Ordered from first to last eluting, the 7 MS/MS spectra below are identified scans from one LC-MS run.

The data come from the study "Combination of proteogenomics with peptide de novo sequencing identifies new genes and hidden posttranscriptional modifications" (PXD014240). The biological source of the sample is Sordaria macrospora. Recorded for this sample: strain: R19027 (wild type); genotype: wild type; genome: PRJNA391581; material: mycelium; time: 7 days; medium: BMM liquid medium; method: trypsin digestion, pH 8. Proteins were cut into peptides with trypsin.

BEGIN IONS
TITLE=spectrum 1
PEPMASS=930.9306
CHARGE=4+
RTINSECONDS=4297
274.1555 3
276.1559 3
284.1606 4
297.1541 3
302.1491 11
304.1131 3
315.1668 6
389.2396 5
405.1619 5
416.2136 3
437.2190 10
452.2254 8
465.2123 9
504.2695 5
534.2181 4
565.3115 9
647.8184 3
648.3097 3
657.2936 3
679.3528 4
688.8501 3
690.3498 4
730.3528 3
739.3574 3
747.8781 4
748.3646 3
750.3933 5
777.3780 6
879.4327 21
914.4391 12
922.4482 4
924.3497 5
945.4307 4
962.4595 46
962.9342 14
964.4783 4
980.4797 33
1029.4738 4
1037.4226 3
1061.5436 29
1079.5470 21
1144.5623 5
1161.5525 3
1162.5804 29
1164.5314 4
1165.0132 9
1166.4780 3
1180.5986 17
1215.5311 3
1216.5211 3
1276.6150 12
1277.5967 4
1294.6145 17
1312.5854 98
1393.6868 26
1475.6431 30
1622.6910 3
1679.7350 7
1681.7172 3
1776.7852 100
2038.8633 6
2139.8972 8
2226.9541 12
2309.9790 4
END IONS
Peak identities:
| m/z | ion |
|---|---|
| 274.1555 | b5-H2O^2 |
| 276.1559 | y2 |
| 297.1541 | b3-H2O |
| 302.1491 | internal FPG |
| 304.1131 | internal STD |
| 315.1668 | b3 |
| 389.2396 | y3 |
| 405.1619 | internal TSTD |
| 416.2136 | internal TVTN |
| 452.2254 | b4 |
| 465.2123 | internal PGFY |
| 504.2695 | y4 |
| 565.3115 | b5 |
| 647.8184 | b12^2 |
| 679.3528 | b6 |
| 688.8501 | b13-NH3^2 |
| 690.3498 | y5 |
| 739.3574 | b14-NH3^2 |
| 747.8781 | b14^2 |
| 750.3933 | b7 |
| 777.3780 | y6 |
| 879.4327 | b8 |
| 914.4391 | y7 |
| 962.4595 | b9-H2O |
| 980.4797 | b9 |
| 1029.4738 | y8 |
| 1061.5436 | b10-H2O |
| 1079.5470 | b10 |
| 1162.5804 | b11-H2O |
| 1180.5986 | b11 |
| 1215.5311 | y10 |
| 1276.6150 | b12-H2O |
| 1277.5967 | b12-NH3 |
| 1312.5854 | y11 |
| 1393.6868 | b13 |
| 1475.6431 | y12 |
| 1622.6910 | y13 |
| 1679.7350 | y14 |
| 1776.7852 | y15 |
| 2038.8633 | y17 |
| 2139.8972 | y18 |
| 2226.9541 | y19 |
| 2309.9790 | y20-H2O |
First choice: NTVHINAETVTNVTSTDFPGFYPGEDHSWDIEK (near certain)
PTMs: none
Chemical formula: C165H238N42O57
Theoretical neutral mass: 3719.7016 Da
Matched intensity: 85%
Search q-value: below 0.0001
Neutral mass: 3719.693 Da

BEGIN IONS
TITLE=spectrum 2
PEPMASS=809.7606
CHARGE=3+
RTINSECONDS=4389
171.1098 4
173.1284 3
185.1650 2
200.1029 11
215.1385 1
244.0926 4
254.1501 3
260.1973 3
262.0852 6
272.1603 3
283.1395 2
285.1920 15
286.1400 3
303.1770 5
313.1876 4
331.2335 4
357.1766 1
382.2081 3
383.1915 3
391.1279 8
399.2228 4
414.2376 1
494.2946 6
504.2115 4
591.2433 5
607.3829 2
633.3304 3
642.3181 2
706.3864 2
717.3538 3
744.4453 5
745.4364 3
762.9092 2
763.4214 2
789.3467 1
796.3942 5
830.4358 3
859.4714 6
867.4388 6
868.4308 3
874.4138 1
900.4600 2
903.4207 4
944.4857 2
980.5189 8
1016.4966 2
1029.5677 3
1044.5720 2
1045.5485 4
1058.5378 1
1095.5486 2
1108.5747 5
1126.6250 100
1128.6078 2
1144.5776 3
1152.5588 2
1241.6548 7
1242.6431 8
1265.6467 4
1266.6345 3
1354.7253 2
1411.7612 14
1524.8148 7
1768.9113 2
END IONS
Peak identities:
| m/z | ion |
|---|---|
| 200.1029 | b3 |
| 215.1385 | internal IT |
| 244.0926 | internal NE |
| 254.1501 | internal GIT-H2O |
| 260.1973 | y2 |
| 262.0852 | internal M[Oxidation]N |
| 272.1603 | internal GIT |
| 285.1920 | a4 |
| 286.1400 | internal GLD |
| 313.1876 | b4 |
| 331.2335 | y3 |
| 357.1766 | internal NEI |
| 383.1915 | internal GLDP |
| 391.1279 | internal M[Oxidation]NE |
| 399.2228 | internal IGLD |
| 414.2376 | b5 |
| 494.2946 | y4 |
| 504.2115 | internal M[Oxidation]NEI |
| 607.3829 | y5 |
| 642.3181 | b7-H2O |
| 706.3864 | y13^2 |
| 744.4453 | y6 |
| 859.4714 | y7 |
| 903.4207 | b9 |
| 1016.4966 | b10 |
| 1029.5677 | y9 |
| 1126.6250 | y10 |
| 1241.6548 | y11 |
| 1354.7253 | y12 |
| 1411.7612 | y13 |
| 1524.8148 | y14 |
First choice: AAGITVM[Oxidation]NEIGLDPGIDHLYAIK (near certain)
PTMs: oxidation on M7
Chemical formula: C108H175N27O34S
Theoretical neutral mass: 2426.2515 Da
Matched intensity: 69%
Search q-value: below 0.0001
Neutral mass: 2426.260 Da

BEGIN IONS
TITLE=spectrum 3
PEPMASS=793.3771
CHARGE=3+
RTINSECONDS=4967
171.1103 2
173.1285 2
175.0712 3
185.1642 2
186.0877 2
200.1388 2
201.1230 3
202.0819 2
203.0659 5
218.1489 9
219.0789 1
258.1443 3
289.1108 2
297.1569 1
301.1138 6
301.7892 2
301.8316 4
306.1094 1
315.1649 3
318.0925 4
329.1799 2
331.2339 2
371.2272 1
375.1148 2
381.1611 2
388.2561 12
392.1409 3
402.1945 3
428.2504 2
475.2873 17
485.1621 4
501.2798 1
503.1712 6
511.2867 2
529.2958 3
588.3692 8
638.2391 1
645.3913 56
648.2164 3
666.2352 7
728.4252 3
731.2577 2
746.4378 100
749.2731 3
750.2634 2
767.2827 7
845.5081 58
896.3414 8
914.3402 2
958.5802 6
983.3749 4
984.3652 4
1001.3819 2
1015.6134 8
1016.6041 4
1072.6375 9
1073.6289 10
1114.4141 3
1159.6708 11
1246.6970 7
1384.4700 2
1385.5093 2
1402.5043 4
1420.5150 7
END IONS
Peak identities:
| m/z | ion |
|---|---|
| 175.0712 | a2 |
| 186.0877 | internal GQ |
| 200.1388 | y2-H2O |
| 201.1230 | y2-NH3 |
| 202.0819 | internal SGG |
| 203.0659 | b2 |
| 218.1489 | y2 |
| 219.0789 | internal SM |
| 258.1443 | internal VTG |
| 301.1138 | internal DGQ |
| 306.1094 | internal SMS |
| 315.1649 | internal SGGL |
| 318.0925 | b3 |
| 329.1799 | internal SGLA |
| 331.2339 | y3 |
| 371.2272 | y4-NH3 |
| 375.1148 | b4 |
| 388.2561 | y4 |
| 475.2873 | y5 |
| 485.1621 | b5-H2O |
| 503.1712 | b5 |
| 588.3692 | y6 |
| 638.2391 | a6 |
| 645.3913 | y7 |
| 648.2164 | b6-H2O |
| 666.2352 | b6 |
| 728.4252 | y8-H2O |
| 746.4378 | y8 |
| 749.2731 | b7-H2O |
| 750.2634 | b7-NH3 |
| 767.2827 | b7 |
| 845.5081 | y9 |
| 896.3414 | b8-H2O |
| 914.3402 | b8 |
| 958.5802 | y10 |
| 983.3749 | b9-H2O |
| 984.3652 | b9-NH3 |
| 1001.3819 | b9 |
| 1015.6134 | y11 |
| 1072.6375 | y12 |
| 1114.4141 | b10-H2O |
| 1159.6708 | y13 |
| 1246.6970 | y14 |
| 1402.5043 | b14-H2O |
| 1420.5150 | b14 |
First choice: SDDGQYTFSMSSGGLVTGLSGLAK (near certain)
PTMs: none
Chemical formula: C101H160N26O38S
Theoretical neutral mass: 2377.1108 Da
Matched intensity: 89%
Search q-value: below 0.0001
Neutral mass: 2377.109 Da

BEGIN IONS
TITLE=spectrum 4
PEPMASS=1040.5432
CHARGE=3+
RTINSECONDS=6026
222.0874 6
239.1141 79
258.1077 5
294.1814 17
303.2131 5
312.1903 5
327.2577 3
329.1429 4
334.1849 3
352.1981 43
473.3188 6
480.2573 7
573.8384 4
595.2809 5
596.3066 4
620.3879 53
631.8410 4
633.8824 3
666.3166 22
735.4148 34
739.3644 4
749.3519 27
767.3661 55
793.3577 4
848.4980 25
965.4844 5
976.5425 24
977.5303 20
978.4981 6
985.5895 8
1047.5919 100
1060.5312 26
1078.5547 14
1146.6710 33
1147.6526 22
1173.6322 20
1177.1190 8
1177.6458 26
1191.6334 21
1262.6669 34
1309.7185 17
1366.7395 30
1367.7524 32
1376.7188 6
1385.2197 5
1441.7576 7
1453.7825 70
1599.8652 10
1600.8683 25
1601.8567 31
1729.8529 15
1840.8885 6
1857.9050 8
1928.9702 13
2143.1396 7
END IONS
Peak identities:
| m/z | ion |
|---|---|
| 239.1141 | b2 |
| 258.1077 | internal QE |
| 294.1814 | internal TPL-H2O |
| 303.2131 | y2 |
| 312.1903 | internal TPL |
| 329.1429 | internal AQE |
| 334.1849 | b3-H2O |
| 352.1981 | b3 |
| 473.3188 | y4 |
| 480.2573 | b4 |
| 573.8384 | y10^2 |
| 595.2809 | b5 |
| 620.3879 | y5 |
| 631.8410 | b12^2 |
| 666.3166 | b6 |
| 735.4148 | y6 |
| 749.3519 | b7-H2O |
| 767.3661 | b7 |
| 848.4980 | y7 |
| 976.5425 | y8 |
| 1047.5919 | y9 |
| 1060.5312 | b10-H2O |
| 1078.5547 | b10 |
| 1146.6710 | y10 |
| 1173.6322 | b11-H2O |
| 1177.1190 | y21^2 |
| 1191.6334 | b11 |
| 1262.6669 | b12 |
| 1309.7185 | y11 |
| 1366.7395 | y12 |
| 1367.7524 | y12 iso1 |
| 1453.7825 | y13 |
| 1600.8683 | y14 |
| 1840.8885 | y16-NH3 |
| 1928.9702 | y17 |
| 2143.1396 | y19 |
First choice: THLQDATPLTLAQEFSGYVAQLDFGIKR (near certain)
PTMs: none
Chemical formula: C141H219N37O43
Theoretical neutral mass: 3118.6087 Da
Matched intensity: 82%
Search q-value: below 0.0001
Neutral mass: 3118.608 Da

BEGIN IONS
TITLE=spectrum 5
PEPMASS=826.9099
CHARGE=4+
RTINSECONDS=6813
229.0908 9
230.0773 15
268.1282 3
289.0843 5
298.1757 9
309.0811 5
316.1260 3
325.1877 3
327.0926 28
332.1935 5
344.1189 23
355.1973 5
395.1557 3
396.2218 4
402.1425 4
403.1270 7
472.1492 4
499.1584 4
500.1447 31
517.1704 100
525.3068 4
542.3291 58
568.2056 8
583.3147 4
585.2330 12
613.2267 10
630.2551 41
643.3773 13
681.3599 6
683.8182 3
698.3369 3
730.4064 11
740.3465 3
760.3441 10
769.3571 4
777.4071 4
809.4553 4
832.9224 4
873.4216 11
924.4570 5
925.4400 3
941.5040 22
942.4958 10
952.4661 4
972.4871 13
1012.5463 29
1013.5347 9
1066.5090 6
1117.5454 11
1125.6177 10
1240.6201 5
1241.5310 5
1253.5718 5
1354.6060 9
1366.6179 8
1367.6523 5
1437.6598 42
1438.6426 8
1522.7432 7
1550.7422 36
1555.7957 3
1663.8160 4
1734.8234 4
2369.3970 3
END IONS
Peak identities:
| m/z | ion |
|---|---|
| 229.0908 | internal NN |
| 230.0773 | internal DN |
| 289.0843 | b2 |
| 298.1757 | internal PVT |
| 325.1877 | internal NIP |
| 332.1935 | y3 |
| 344.1189 | internal DNN |
| 355.1973 | internal PVTG |
| 396.2218 | internal IANP |
| 403.1270 | b3 |
| 499.1584 | b4-H2O |
| 500.1447 | b4-NH3 |
| 517.1704 | b4 |
| 525.3068 | y5-NH3 |
| 542.3291 | y5 |
| 613.2267 | b5-NH3 |
| 630.2551 | b5 |
| 643.3773 | y6 |
| 730.4064 | y7 |
| 809.4553 | y8-H2O |
| 924.4570 | y18-NH3^2 |
| 941.5040 | y9 |
| 1012.5463 | y10 |
| 1125.6177 | y11 |
| 1555.7957 | y15 |
First choice: [Acetyl]-MDNNIPVTGLDDLTAHMDALIANPSTPLNAK (very likely)
PTMs: acetylation on the N-terminus
Chemical formula: C141H230N38O49S2
Theoretical neutral mass: 3303.6115 Da
Matched intensity: 57%
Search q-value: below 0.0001
Neutral mass: 3303.610 Da

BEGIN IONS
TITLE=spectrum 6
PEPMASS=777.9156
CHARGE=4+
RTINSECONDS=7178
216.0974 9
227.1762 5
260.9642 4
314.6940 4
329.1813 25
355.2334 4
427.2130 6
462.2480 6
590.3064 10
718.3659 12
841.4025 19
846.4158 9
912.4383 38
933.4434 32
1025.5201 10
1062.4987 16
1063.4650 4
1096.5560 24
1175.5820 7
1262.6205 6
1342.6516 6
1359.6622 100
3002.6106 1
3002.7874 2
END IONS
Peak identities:
| m/z | ion |
|---|---|
| 216.0974 | internal SQ |
| 227.1762 | internal LI |
| 329.1813 | internal SQL |
| 355.2334 | internal QLI |
| 462.2480 | y3 |
| 590.3064 | y4 |
| 718.3659 | y5 |
| 841.4025 | b8 |
| 846.4158 | y6 |
| 912.4383 | b9 |
| 933.4434 | y7 |
| 1025.5201 | b10 |
| 1062.4987 | y8 |
| 1096.5560 | b11 |
| 1175.5820 | y9 |
| 1262.6205 | y10 |
| 1342.6516 | y11-NH3 |
| 1359.6622 | y11 |
First choice: VAVQADQEAIALVSQLIPSLESQQQWTR (very likely)
PTMs: none
Chemical formula: C136H222N38O45
Theoretical neutral mass: 3107.6251 Da
Matched intensity: 94%
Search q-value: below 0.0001
Neutral mass: 3107.633 Da

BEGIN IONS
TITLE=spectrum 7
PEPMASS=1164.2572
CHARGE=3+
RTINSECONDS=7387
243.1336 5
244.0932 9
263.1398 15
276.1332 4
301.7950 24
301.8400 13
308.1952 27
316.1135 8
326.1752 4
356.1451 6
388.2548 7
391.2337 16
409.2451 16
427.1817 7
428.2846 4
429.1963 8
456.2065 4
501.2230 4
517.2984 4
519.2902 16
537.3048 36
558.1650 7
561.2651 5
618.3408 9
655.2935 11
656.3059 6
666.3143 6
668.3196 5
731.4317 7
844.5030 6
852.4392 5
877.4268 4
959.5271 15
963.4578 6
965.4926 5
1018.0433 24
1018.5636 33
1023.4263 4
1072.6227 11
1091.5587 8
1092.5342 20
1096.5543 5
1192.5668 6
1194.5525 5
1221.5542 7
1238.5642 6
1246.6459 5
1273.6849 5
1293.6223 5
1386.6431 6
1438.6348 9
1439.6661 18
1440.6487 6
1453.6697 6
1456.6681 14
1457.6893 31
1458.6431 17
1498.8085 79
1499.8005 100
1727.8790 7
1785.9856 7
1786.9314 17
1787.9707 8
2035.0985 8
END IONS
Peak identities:
| m/z | ion |
|---|---|
| 244.0932 | internal EGG |
| 276.1332 | b3 |
| 308.1952 | internal PPI |
| 356.1451 | internal PEE |
| 388.2548 | y4 |
| 409.2451 | internal PPIT |
| 427.1817 | internal PEEA |
| 429.1963 | internal EALD |
| 456.2065 | internal TQPE |
| 517.2984 | y5 |
| 537.3048 | internal PPITQ |
| 618.3408 | y6 |
| 655.2935 | internal PEEALD |
| 731.4317 | y7 |
| 844.5030 | y8 |
| 959.5271 | y9 |
| 1018.0433 | y19^2 |
| 1072.6227 | y10 |
| 1238.5642 | b13 |
| 1456.6681 | b15 |
| 1498.8085 | y14 |
| 1499.8005 | y14 iso1 |
| 1727.8790 | y16 |
| 2035.0985 | y19 |
First choice: FGAIYTGIGDEGGFAPPITQPEEALDLLTEAVAK (very likely)
PTMs: none
Chemical formula: C159H244N36O52
Theoretical neutral mass: 3489.7555 Da
Matched intensity: 52%
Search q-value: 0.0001
Neutral mass: 3489.750 Da